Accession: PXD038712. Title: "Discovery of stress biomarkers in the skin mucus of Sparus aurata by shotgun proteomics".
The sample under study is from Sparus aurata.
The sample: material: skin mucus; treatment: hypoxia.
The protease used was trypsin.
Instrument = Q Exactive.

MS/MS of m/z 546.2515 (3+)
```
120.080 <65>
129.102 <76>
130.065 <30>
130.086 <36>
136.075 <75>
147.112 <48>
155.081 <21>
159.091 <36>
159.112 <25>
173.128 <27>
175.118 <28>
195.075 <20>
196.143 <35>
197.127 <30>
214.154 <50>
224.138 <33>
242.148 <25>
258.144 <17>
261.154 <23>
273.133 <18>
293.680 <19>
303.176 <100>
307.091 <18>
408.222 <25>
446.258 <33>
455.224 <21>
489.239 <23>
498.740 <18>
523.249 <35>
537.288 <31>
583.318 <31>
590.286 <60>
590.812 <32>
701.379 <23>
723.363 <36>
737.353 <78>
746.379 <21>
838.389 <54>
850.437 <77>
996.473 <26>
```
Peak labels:
129.102,y1-H2O
136.075,imm(Y)
147.112,y1
159.091,imm(W)
130.086,y1-NH3
446.258,y4
583.318,y5
996.473,y8
746.379,y6
455.224,y7²⁺
195.075,b2-NH3
498.740,y8²⁺
258.144,y2-H2O
Candidates:
#1 NPENWSYYHGLEK	99%
Theoretical neutral mass: 1635.7318 Da; Explained intensity: 31%; Backbone bonds with an ion: 6 of 12; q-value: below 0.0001; Neutral mass: 1635.733 Da
Probable co-eluting peptide: KKDEISVDSLDFNK (3+), giving y2 261.154, y3 408.222, y4 523.249, b6 701.379, y6 723.363, y7 838.389